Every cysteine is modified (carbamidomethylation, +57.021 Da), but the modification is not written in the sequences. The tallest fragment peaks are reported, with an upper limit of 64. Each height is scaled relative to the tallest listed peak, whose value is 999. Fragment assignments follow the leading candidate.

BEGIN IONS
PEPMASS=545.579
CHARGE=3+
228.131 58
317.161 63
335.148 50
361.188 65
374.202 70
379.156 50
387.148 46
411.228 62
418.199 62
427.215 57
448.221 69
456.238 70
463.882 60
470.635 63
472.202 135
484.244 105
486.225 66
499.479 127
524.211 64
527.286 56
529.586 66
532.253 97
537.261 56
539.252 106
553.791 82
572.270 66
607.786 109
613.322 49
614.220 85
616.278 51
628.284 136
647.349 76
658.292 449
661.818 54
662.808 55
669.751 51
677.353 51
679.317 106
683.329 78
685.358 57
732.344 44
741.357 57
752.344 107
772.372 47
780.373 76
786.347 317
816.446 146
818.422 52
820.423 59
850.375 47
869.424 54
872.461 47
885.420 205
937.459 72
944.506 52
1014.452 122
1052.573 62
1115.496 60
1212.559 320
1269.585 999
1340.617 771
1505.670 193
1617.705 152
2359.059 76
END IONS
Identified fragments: 335.15 = y2 +CR, 472.20 = y3 +H, 658.29 = y4 +W, 786.35 = y5 +Q, 885.42 = y6 +V, 1014.45 = y7 +E, 1115.50 = y8 +T, 1212.56 = y9 +P, 1269.59 = y10 +G, 1340.62 = y11 +A, 752.34 = y12 2+ +Y, 661.82 = y11-H2O 2+, 741.36 = int(PTEVQW)
Proposed peptide: MYAGPTEVQWHCR
Confidence: 99%
Modified residues: only the fixed ones; Elemental formula: C71H103N21O20S2; Matched intensity: 49%; Cleavages seen: 11 of 12; Protein: Bifunctional 3'-phosphoadenosine 5'-phosphosulfate synthase 1 (PAPSS1, O43252); Species: Homo sapiens; Measured neutral mass: 1633.715 Da; Specificity: one end was not made by the enzyme; Order not fixed by the main ion series: C12-R13

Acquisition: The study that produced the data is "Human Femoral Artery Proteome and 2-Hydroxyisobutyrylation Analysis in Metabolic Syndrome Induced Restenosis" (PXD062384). Organism of origin: Homo sapiens. Protease: trypsin. MS instrument: timsTOF Pro. Charge deconvolution was applied to those fragments whose charge was readable.